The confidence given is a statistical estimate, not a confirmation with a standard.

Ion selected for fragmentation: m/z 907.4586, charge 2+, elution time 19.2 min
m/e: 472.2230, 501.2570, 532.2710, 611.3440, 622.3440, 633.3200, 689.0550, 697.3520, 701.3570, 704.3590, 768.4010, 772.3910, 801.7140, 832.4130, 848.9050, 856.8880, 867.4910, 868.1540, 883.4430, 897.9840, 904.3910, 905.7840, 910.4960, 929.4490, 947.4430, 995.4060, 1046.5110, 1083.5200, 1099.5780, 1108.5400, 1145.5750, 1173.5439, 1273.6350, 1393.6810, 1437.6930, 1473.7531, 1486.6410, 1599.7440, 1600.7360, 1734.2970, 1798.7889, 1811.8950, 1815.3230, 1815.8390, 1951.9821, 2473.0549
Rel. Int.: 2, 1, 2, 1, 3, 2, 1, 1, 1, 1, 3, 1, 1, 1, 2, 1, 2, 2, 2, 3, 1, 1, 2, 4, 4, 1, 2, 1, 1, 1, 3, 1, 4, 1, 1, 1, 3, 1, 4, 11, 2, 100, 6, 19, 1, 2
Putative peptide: AAGAAAQQVVDQATEAGQK
Match confidence: probable
PTMs: none
Chemical formula: C74H124N24O29
Calculated mass: 1812.8966 Da
Precursor error: +3.3 ppm
Explained intensity: 12%
Bond coverage: 10 of 18
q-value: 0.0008
Measured neutral mass: 1812.903 Da
Cleavage: one end was not made by the enzyme
Fragment assignments:
- 947.4430: y9
- 1273.6350: y12
- 768.4010: b9
- 1145.5750: y11
- 1046.5110: y10
- 532.2710: y5
- 633.3200: y6
- 832.4130: y8
- 772.3910: y15++
- 701.3570: y13++
- 704.3590: y7
- 1393.6810: b15-H2O

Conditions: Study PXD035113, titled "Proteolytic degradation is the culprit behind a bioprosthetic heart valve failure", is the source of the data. Material from Homo sapiens was analysed. Proteolytic enzyme: trypsin. The instrument used was maXis.